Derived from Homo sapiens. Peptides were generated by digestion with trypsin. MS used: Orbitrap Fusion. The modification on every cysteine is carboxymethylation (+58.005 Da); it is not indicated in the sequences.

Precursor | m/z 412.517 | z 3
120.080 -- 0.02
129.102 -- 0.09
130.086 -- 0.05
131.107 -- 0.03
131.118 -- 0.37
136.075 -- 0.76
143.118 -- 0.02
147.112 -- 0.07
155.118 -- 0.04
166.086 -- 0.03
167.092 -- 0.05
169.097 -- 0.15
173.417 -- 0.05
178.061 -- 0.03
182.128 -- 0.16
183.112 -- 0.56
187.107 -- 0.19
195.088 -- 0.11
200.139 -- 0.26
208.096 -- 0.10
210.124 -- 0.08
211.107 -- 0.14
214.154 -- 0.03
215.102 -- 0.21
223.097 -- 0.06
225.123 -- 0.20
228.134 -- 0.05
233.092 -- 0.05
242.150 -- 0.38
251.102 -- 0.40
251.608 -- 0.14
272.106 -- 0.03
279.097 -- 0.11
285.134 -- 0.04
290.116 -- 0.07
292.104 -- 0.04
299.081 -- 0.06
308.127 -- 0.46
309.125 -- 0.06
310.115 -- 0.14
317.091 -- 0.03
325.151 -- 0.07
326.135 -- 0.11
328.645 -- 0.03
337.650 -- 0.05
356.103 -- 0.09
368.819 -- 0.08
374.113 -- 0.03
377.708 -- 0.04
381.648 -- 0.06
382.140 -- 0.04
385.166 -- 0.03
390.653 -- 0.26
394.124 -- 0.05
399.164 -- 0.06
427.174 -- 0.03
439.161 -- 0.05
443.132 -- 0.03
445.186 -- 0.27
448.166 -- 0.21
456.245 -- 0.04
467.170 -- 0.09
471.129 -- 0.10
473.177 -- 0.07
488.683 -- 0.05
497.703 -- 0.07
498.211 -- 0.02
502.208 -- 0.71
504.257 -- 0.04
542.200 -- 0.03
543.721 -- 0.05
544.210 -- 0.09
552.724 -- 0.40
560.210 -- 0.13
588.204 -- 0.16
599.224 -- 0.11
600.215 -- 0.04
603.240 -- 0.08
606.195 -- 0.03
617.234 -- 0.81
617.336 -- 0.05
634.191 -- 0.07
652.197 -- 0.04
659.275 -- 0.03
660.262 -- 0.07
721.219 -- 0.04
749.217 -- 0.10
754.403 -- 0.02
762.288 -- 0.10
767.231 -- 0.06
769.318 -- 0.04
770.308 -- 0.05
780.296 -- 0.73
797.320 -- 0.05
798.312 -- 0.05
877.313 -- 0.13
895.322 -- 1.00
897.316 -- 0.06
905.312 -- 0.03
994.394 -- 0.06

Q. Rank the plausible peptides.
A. IQVDYDGHCK
Certainty: 0.99

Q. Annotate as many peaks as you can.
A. 129.10 y1-H2O, 130.09 y1-NH3, 136.08 immonium Y, 147.11 y1, 167.09 internal-GH-CO, 187.11 internal-VD-CO, 195.09 internal-GH, 200.14 internal-QV-CO, 214.15 a2, 215.10 internal-VD, 223.10 y3++, 225.12 b2-NH3, 228.13 internal-QV, 242.15 b2, 251.10 internal-DY-CO, 251.61 y4++, 279.10 internal-DY, 290.12 y2-H2O, 299.08 internal-HC, 308.13 y2, 310.12 internal-DGH, 356.10 internal-GHC, 381.65 y6-H2O++, 382.14 y6-NH3++, 390.65 y6++, 394.12 internal-DYD, 427.17 y3-H2O, 439.16 y7-H2O++, 445.19 y3, 448.17 y7++, 456.25 b4, 471.13 internal-DGHC, 473.18 internal-YDGH, 497.70 y8++, 502.21 y4, 552.72 y9-H2O++, 599.22 y5-H2O, 617.23 y5, 762.29 y6-H2O, 780.30 y6, 877.31 y7-H2O, 895.32 y7, 994.39 y8